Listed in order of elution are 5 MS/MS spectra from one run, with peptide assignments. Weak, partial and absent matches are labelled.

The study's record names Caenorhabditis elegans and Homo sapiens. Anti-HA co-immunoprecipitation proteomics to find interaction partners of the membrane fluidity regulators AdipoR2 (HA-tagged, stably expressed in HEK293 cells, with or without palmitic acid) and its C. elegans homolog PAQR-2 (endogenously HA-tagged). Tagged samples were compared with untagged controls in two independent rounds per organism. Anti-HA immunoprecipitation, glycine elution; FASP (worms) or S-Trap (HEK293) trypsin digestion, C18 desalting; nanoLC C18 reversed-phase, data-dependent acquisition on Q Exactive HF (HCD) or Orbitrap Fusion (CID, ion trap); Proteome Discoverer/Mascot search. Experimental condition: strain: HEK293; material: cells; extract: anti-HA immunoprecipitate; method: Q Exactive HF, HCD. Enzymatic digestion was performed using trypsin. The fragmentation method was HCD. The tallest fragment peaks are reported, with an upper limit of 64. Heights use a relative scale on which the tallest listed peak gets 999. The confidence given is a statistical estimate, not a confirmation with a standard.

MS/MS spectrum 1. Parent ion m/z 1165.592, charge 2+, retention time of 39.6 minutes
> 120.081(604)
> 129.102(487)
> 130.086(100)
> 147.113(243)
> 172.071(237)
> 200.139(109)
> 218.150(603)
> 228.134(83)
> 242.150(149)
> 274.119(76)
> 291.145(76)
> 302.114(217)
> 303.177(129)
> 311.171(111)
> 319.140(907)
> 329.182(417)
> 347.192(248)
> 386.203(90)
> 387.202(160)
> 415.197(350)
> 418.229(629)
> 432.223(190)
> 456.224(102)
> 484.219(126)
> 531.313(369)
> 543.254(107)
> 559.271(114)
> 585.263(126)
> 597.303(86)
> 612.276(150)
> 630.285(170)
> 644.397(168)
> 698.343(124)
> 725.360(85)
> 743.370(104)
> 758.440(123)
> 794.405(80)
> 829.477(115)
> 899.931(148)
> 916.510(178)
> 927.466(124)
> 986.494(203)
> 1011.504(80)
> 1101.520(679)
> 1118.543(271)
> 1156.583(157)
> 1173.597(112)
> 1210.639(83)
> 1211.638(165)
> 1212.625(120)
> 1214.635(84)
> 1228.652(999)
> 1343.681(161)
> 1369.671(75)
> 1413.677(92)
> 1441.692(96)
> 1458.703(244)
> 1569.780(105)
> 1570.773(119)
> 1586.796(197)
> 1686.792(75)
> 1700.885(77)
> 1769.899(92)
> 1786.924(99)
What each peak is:
y(1) +K: 147.113
y(2) +A: 218.150
y(3) +E(-h2o): 329.182
y(4) +G: 386.203
y(12): 1212.625
y(15) +KDD: 1570.773
b(2) +NG: 172.071
b(3) +F: 319.140
b(4) +I: 432.223
b(10): 1118.543
y(1)-H2O: 129.102
y(1)-NH3: 130.086
y(2)-H2O: 200.139
y(3)-H2O: 311.171
y(10)-NH3: 1011.504
b(3)-NH3: 302.114
b(4)-NH3: 415.197
b(5)-NH3: 543.254
b(6)-NH3: 630.285
b(7)-NH3: 743.370
b(9)-NH3: 986.494
b(10)-NH3: 1101.520
a(3): 291.145
precursor-H2O^2+: 1156.583
int. IQ: 242.150
Imm-F: 120.081
Best candidate: NGFIQSLKDDPSQSTNVLGE(-h2o)AK (less likely, 15%); or NGFIQSLKDDPSQST(-h2o)NVLGEAK (less likely, 10%); or NGFIQSLKDDPSQS(-h2o)TNVLGEAK (less likely, 10%)

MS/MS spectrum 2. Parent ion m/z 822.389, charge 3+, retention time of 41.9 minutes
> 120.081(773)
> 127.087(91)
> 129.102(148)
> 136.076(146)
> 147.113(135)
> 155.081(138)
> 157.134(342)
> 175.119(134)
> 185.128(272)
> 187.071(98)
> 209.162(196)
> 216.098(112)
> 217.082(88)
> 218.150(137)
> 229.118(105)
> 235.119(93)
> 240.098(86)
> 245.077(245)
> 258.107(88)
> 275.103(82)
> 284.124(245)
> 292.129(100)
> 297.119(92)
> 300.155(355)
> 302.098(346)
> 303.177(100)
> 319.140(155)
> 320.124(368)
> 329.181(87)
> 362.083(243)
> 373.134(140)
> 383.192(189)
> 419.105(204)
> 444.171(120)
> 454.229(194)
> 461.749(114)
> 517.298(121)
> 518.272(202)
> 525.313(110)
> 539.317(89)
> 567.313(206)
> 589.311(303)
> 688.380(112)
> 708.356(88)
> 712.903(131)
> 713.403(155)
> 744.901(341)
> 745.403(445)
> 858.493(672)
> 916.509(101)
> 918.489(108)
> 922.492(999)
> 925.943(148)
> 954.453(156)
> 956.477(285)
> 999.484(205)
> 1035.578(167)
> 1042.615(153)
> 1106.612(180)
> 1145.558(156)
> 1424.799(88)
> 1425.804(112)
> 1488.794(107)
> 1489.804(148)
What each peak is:
y(1) +R: 175.119
y(4) +PM(ox)V: 518.272
y(5) +A: 589.311
y(6) +V: 688.380
y(8) +PH: 922.492
y(8)^2+: 461.749
y(9) +L: 1035.578
y(10) +A: 1106.612
y(14): 1488.794
y(14)^2+: 744.901
b(2) +AL: 185.128
b(3) +D: 300.155
y(5)-CH4SO: 525.313
y(8)-CH4SO: 858.493
y(10)-CH4SO: 1042.615
y(14)-CH4SO: 1424.799
y(14)-CH4SO^2+: 712.903
a(2): 157.134
int. EGA-H2O: 240.098
int. EGA: 258.107
int. PGE: 284.124
int. DEG: 302.098
int. PC(mmts)D: 362.083
int. DEGA: 373.134
int. PGEV: 383.192
int. GPC(mmts)D: 419.105
int. PGEVA: 454.229
int. PGEVAL: 567.313
y(14)-CH4SO^2+ M+1: 713.403
y(14)^2+ M+1: 745.403
y(14)-CH4SO M+1: 1425.804
y(14) M+1: 1489.804
Best candidate: ALDEGAGPC(mmts)DPGEVALPHVAPM(ox)VR via the M+2 peak (more likely than not, 80%); or ALDEGAGPC(mmts)DPGEVALPHVAP(ox)MVR via the M+2 peak (less likely, 5%)

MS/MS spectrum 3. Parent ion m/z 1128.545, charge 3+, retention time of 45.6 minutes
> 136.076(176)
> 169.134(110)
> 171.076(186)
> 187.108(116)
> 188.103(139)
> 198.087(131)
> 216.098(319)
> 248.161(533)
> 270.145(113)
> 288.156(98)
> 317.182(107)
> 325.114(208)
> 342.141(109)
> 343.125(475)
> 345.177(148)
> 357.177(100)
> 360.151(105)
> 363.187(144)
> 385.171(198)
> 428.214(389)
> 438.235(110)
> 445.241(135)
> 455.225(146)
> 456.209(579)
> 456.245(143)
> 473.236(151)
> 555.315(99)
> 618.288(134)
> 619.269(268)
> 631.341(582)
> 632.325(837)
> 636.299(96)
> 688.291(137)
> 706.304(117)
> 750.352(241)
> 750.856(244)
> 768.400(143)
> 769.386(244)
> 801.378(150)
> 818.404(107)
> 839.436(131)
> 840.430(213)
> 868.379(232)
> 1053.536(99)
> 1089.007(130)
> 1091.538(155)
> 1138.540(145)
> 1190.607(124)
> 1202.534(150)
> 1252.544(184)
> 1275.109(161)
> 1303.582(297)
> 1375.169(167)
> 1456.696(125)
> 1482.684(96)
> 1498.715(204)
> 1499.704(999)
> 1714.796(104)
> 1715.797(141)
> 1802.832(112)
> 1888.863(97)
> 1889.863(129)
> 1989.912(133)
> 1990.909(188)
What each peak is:
y(2) +TK: 248.161
y(3) +N(deam): 363.187
y(6) +PAT: 632.325
y(7) +H: 769.386
y(8) +A: 840.430
y(10) +NV: 1053.536
y(11) +C(mmts): 1202.534
y(12) +T: 1303.582
y(14) +PV: 1499.704
y(14)^2+: 750.352
y(16) +SQ: 1714.796
y(18) +SS: 1888.863
y(19) +T: 1989.912
b(2) +QS: 216.098
b(4) +SG: 360.151
b(5) +L: 473.236
b(6) +Y: 636.299
y(3)-H2O: 345.177
y(14)-NH3: 1482.684
b(2)-H2O: 198.087
b(4)-H2O: 342.141
b(4)-NH3: 343.125
b(5)-H2O: 455.225
b(5)-NH3: 456.209
b(6)-H2O: 618.288
b(6)-NH3: 619.269
b(7)-NH3: 706.304
b(8)-H2O: 818.404
b(11)-H2O: 1091.538
b(12)-H2O: 1190.607
a(2): 188.103
a(5): 445.241
int. SV: 187.108
int. PAT: 270.145
int. SLS: 288.156
int. PATN(deam): 385.171
Imm-Y: 136.076
y(14)^2+ M+1: 750.856
y(16) M+1: 1715.797
y(18) M+1: 1889.863
y(19) M+1: 1990.909
Best candidate: QSSGLYSLSSVVSVTSSSQPVTC(mmts)NVAHPATN(deam)TK (highly likely, 95%)
Elemental formula: C141H231N39O53S2 | Monoisotopic mass: 3382.6021 Da

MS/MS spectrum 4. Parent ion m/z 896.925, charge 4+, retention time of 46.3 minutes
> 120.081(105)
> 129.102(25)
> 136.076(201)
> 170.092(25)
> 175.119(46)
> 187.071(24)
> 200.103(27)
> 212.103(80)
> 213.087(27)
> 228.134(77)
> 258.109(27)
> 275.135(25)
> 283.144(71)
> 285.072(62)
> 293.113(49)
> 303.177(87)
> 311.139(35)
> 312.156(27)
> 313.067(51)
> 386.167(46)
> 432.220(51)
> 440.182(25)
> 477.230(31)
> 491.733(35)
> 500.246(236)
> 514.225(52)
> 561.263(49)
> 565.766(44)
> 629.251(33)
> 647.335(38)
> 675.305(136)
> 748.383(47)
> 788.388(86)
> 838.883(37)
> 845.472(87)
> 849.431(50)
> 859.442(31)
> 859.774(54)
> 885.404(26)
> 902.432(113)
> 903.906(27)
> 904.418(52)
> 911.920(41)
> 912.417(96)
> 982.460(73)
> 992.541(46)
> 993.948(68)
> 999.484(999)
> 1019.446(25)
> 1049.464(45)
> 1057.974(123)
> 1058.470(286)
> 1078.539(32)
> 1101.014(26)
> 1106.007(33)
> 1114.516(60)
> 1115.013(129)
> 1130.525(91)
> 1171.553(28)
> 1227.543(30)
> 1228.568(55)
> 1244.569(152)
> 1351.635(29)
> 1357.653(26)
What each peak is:
y(1) +R: 175.119
y(2) +Q: 303.177
y(3) +E: 432.220
y(4) +E: 561.263
y(5) +N: 675.305
y(6) +L: 788.388
y(7) +N: 902.432
y(8) +P: 999.484
y(8)^2+: 500.246
y(9) +M: 1130.525
y(9)^2+: 565.766
y(10) +N: 1244.569
y(11) +L: 1357.653
b(2) +AD: 187.071
b(3) +A: 258.109
b(4) +Q: 386.167
b(5) +Q: 514.225
b(6) +N(deam): 629.251
b(8) +KF: 904.418
b(16)^2+: 911.920
b(18)^2+ +YE: 1057.974
b(19)^2+ +I: 1114.516
y(7)-NH3: 885.404
y(8)-NH3: 982.460
y(8)-NH3^2+: 491.733
y(10)-NH3: 1227.543
b(18)-NH3^2+: 1049.464
b(19)-NH3^2+: 1106.007
int. AQ: 200.103
int. PN: 212.103
int. LN: 228.134
int. FY-CO: 283.144
int. YE: 293.113
int. FY: 311.139
int. FYE: 440.182
Imm-F: 120.081
Imm-Y: 136.076
b(18)^2+ M+1: 1058.470
b(19)^2+ M+1: 1115.013
Best candidate: ADAQQN(deam)KFNKDQQSAFYEILNMPNLNEEQR (highly likely, 85%)
Elemental formula: C153H234N44O54S | Monoisotopic mass: 3583.6638 Da

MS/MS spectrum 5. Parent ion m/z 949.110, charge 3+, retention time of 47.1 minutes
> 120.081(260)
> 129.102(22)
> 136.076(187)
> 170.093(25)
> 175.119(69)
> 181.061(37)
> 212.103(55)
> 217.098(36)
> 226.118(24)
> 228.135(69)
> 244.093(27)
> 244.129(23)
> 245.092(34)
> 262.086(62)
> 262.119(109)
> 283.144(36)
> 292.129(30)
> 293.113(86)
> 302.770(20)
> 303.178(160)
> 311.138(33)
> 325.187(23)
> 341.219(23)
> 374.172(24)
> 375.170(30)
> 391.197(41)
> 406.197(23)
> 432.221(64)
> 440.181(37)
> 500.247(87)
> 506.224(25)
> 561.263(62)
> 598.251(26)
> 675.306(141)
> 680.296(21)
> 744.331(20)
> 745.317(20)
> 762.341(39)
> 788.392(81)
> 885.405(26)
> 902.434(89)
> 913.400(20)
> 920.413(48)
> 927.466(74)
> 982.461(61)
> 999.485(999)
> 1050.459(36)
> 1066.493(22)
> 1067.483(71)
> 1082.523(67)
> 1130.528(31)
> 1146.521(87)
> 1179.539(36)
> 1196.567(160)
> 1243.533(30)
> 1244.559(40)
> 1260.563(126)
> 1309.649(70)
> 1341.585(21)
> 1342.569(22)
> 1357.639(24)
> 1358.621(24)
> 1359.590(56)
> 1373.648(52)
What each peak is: none
Best candidate: unknown